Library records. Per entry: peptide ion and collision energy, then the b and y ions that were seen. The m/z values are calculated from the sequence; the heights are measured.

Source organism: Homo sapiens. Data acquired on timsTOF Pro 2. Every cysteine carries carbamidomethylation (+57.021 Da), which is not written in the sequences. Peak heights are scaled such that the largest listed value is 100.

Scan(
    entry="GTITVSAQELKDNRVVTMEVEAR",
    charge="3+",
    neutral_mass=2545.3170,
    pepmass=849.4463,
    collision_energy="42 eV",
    mz=np.array([246.16, 373.21, 472.28, 474.27, 559.31, 595.32, 603.31, 630.35, 652.34, 679.35, 734.35, 757.40, 758.40, 773.90, 830.45, 856.47, 887.45, 894.97, 934.47, 959.00, 994.52, 1000.53, 1038.03, 1087.57, 1128.63, 1138.09, 1151.09, 1194.63, 1243.65]),
    intensity=np.array([39, 42, 36, 33, 43, 23, 20, 38, 38, 48, 24, 43, 36, 73, 75, 31, 32, 30, 18, 67, 73, 21, 100, 57, 42, 35, 25, 39, 19]),
    ann=["y2", "b4", "b5", "y4", "b6", "y10 2+", "y5", "b7", "y11 2+", "b13 2+", "y6", "b14 2+", "b8", "y13 2+", "y14 2+", "b16 2+", "b9", "y15 2+", "y8", "y16 2+", "y17 2+", "b10", "y18 2+", "y19 2+", "b11", "y20 2+", "b21 2+", "y21 2+", "b12"]
)

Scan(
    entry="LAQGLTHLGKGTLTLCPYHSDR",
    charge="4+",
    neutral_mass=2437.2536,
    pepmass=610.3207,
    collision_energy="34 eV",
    mz=np.array([370.21, 377.18, 387.68, 467.70, 514.24, 589.34, 677.30, 681.83, 721.40, 774.35, 774.39, 832.96, 859.44, 934.38, 1047.47, 1063.54, 1148.52, 1419.67, 1604.78]),
    intensity=np.array([27, 47, 56, 66, 37, 60, 26, 50, 30, 66, 42, 45, 72, 40, 48, 100, 17, 38, 37]),
    ann=["b4", "y3", "y6 2+", "y7 2+", "y4", "b12 2+", "y5", "y11 2+", "b7", "y6", "y13 2+", "b16 2+", "y15 2+", "y7", "y8", "y19 2+", "y9", "y12", "y14"]
)

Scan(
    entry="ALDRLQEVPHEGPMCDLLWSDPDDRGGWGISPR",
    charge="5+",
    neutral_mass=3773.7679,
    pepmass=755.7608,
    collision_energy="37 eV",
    mz=np.array([349.20, 359.20, 456.26, 472.29, 493.27, 529.31, 550.78, 580.31, 656.82, 673.35, 697.40, 714.34, 721.87, 757.85, 787.39, 826.44, 829.43, 850.89, 867.41, 907.43, 924.92, 925.51, 963.98, 981.46, 1021.49, 1038.01, 1101.51, 1159.62, 1280.60, 1288.66]),
    intensity=np.array([42, 35, 27, 23, 37, 26, 46, 33, 91, 45, 4, 30, 17, 46, 30, 4, 28, 100, 37, 46, 60, 32, 46, 64, 65, 15, 43, 19, 11, 24]),
    ann=["b6 2+", "y3", "b4", "y4", "y9 2+", "y5", "y10 2+", "b10 2+", "y12 2+", "b12 2+", "b6", "y13 2+", "b13 2+", "y14 2+", "b14 2+", "b7", "y8", "y15 2+", "b15 2+", "y16 2+", "b16 2+", "b8", "y17 2+", "b17 2+", "y18 2+", "b18 2+", "y19 2+", "b10", "b22 2+", "b11"]
)

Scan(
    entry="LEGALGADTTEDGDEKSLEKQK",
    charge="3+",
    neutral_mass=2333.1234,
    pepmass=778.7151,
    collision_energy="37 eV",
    mz=np.array([243.13, 275.17, 300.16, 371.19, 484.28, 861.91, 897.42, 925.93, 929.46, 982.48, 1017.99, 1046.51, 1111.03, 1161.61, 1405.68]),
    intensity=np.array([44, 60, 100, 82, 94, 55, 78, 63, 55, 49, 82, 95, 74, 52, 21]),
    ann=["b2", "y2", "b3", "b4", "b5", "y15 2+", "y16 2+", "y17 2+", "b10", "y18 2+", "y19 2+", "y20 2+", "y21 2+", "y10", "y12"]
)

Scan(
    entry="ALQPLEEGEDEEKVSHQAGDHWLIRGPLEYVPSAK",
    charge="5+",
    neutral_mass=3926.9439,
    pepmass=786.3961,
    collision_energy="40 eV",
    mz=np.array([305.18, 313.19, 397.21, 402.23, 501.30, 665.38, 793.41, 883.49, 1005.03, 1060.57, 1069.06, 1137.59, 1181.11, 1423.73]),
    intensity=np.array([35, 63, 46, 43, 48, 35, 39, 41, 35, 34, 100, 53, 55, 16]),
    ann=["y3", "b3", "y7 2+", "y4", "y5", "y12 2+", "y7", "y15 2+", "y18 2+", "y10", "y19 2+", "y20 2+", "y21 2+", "y25 2+"]
)